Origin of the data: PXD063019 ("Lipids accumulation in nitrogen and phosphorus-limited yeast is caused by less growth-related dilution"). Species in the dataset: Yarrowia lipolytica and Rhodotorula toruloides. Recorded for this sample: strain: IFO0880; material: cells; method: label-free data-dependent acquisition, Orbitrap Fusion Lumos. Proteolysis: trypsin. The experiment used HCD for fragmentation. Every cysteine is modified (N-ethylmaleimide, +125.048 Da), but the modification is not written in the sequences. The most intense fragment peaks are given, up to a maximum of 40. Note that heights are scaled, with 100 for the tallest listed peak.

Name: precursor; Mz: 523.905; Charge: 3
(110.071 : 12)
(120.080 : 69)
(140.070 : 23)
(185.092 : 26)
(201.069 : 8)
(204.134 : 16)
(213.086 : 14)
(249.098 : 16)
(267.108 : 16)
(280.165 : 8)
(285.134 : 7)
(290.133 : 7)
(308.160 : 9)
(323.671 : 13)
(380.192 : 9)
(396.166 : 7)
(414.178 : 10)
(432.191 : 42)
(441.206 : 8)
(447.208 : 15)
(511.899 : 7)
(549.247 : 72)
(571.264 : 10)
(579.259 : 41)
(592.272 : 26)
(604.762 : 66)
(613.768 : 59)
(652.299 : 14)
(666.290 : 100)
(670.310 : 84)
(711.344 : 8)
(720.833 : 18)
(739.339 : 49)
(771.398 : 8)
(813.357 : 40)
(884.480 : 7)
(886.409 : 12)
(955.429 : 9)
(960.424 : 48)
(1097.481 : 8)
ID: ETLEHFFSFCGK
Confidence in the match: secure
Calculated monoisotopic mass: 1568.6970 Da; Bond coverage: 10 of 11; Measured neutral mass: 1568.693 Da; Order taken from the database: G11-K12
Peak identities:
(110.071 : 12) <immonium H>
(120.080 : 69) <immonium F>
(140.070 : 23) <?>
(185.092 : 26) <?>
(201.069 : 8) <?>
(204.134 : 16) <y2>
(213.086 : 14) <b2-H2O>
(249.098 : 16) <internal EH-H2O>
(267.108 : 16) <internal EH>
(280.165 : 8) <?>
(285.134 : 7) <internal HF>
(290.133 : 7) <y4^2>
(308.160 : 9) <?>
(323.671 : 13) <?>
(380.192 : 9) <internal LEH>
(396.166 : 7) <?>
(414.178 : 10) <y3-H2O>
(432.191 : 42) <y3>
(441.206 : 8) <?>
(447.208 : 15) <y10^3>
(511.899 : 7) <?>
(549.247 : 72) <y8^2>
(571.264 : 10) <?>
(579.259 : 41) <y4>
(592.272 : 26) <b5-H2O>
(604.762 : 66) <y9-H2O^2>
(613.768 : 59) <y9^2>
(652.299 : 14) <?>
(666.290 : 100) <y5>
(670.310 : 84) <y10^2>
(711.344 : 8) <?>
(720.833 : 18) <y11^2>
(739.339 : 49) <b6-H2O>
(771.398 : 8) <?>
(813.357 : 40) <y6>
(884.480 : 7) <?>
(886.409 : 12) <b7-H2O>
(955.429 : 9) <?>
(960.424 : 48) <y7>
(1097.481 : 8) <y8>